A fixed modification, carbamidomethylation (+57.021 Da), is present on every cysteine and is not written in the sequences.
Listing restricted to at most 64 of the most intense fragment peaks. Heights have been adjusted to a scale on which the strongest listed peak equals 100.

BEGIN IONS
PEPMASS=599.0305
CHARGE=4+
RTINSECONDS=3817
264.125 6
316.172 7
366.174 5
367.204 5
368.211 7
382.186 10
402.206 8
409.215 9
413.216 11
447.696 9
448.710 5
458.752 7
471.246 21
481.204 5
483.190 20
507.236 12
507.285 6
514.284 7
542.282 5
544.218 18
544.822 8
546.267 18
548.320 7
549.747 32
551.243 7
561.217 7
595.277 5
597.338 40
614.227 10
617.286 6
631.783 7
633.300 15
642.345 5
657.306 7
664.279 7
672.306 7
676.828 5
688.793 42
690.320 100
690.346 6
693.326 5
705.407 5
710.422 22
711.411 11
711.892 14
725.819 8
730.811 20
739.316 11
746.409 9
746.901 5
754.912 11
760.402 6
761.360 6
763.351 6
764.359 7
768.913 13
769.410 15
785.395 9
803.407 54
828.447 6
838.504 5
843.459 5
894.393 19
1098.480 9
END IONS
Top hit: HPVHYEMFGYDTLIGSHFDK
P(correct): 99%
Other contenders: none found
Molecular formula: C111H153N27O31S; Calculated mass: 2392.0947 Da; Precursor mass error: -0.7 ppm; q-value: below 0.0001
Ion assignments:
690.32  y6+
803.41  y7+
688.79  b11++
549.75  b9++
471.25  b4+
483.19  internal FGYD
894.39  b7+
546.27  y4+
633.30  y5+
739.32  b12++
382.19  b6++
409.22  y3+
1098.48  b9+
447.70  b7++
785.40  y7-H2O+
402.21  y7++
316.17  b3-H2O+
458.75  y8++
561.22  internal HYEM
672.31  y6-H2O+
763.35  b6+
676.83  y12++

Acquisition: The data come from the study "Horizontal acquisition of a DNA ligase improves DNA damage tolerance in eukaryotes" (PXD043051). The biological source of the sample is Adineta vaga. Conditions of this sample: material: whole animal soluble protein extract. Protease used: trypsin. The mass spectrometer was timsTOF Pro.